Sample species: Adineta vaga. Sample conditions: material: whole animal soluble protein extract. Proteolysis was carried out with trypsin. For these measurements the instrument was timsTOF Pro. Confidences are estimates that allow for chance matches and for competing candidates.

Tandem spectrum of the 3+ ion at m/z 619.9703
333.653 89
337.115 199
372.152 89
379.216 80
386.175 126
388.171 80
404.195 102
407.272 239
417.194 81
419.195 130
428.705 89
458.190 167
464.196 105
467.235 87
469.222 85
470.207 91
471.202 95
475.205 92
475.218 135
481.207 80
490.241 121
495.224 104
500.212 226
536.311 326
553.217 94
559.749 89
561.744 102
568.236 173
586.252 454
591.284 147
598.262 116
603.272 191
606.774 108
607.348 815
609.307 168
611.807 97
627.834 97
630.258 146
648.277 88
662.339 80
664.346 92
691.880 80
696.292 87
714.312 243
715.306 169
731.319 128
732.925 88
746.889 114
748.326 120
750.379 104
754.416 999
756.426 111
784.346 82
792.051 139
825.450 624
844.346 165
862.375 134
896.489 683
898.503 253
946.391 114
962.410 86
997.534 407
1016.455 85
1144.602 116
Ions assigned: y3 +FLK 407.272; y4 +E 536.311; y5 +A 607.348; y6 +F 754.416; y7 +A 825.450; y8 +A 896.489; y9 +T 997.534; y10 +F 1144.602; b4 458.190; b5 +Q 586.252; b6 +Q 714.312; b8 +FT 962.410; y11-H2O++ 627.834; b5-H2O 568.236; b6-H2O 696.292; b7-NH3 844.346; DQQ internal 372.152; QQF internal 404.195; AFAE internal 419.195; FAEF internal 495.224; DQQQ internal 500.212
Proposed sequence: DVDQQQFTAAFAEFLK
How sure: 99%
PTMs: none
Formula: C85H124N20O27
Error: -2.9 ppm
Intensity explained: 56%
Protein: Small ribosomal subunit protein eS19 (BJG266_LOCUS12226, A0A815A680)
Location: 11-26
Neutral mass: 1856.889 Da
Order taken from the database: D1-Q4, F14-K16